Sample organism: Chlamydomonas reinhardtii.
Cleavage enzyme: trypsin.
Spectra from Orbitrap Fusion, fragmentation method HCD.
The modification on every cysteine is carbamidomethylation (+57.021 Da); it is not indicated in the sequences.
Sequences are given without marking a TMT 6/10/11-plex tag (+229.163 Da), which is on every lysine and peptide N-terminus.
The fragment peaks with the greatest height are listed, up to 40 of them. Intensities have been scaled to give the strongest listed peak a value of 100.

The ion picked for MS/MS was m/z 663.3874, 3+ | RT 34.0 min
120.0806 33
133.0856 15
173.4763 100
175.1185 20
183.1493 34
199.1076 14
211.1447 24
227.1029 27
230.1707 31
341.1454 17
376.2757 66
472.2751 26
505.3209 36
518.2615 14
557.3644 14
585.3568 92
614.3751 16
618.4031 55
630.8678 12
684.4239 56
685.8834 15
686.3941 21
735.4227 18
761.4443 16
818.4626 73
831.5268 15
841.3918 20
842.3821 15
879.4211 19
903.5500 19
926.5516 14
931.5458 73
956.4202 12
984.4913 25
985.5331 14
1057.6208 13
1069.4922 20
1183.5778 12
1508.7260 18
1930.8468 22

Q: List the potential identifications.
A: LAEAFGLPENVIEK
ID confidence: confident, 99%
Other contenders: none

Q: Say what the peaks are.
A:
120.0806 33 Imm-F
133.0856 15 none
173.4763 100 none
175.1185 20 none
183.1493 34 none
199.1076 14 none
211.1447 24 none
227.1029 27 none
230.1707 31 cleaved tag
341.1454 17 internal PEN
376.2757 66 y1+
472.2751 26 y6-NH3++
505.3209 36 y2+
518.2615 14 none
557.3644 14 none
585.3568 92 none
614.3751 16 b4+
618.4031 55 y3+
630.8678 12 none
684.4239 56 none
685.8834 15 none
686.3941 21 none
735.4227 18 none
761.4443 16 b5+
818.4626 73 b6+
831.5268 15 y5+
841.3918 20 none
842.3821 15 none
879.4211 19 none
903.5500 19 a7+
926.5516 14 none
931.5458 73 b7+
956.4202 12 none
984.4913 25 none
985.5331 14 none
1057.6208 13 y7+
1069.4922 20 none
1183.5778 12 none
1508.7260 18 none
1930.8468 22 none

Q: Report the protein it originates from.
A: Dynein gamma chain, flagellar outer arm (ODA2, Q39575), residues 14 to 27; it is shared, with other genes numbering 1.

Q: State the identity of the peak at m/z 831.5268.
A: Peak at m/z 831.5268, assigned y5+: the last 5 residues (NVIEK), charge 1+.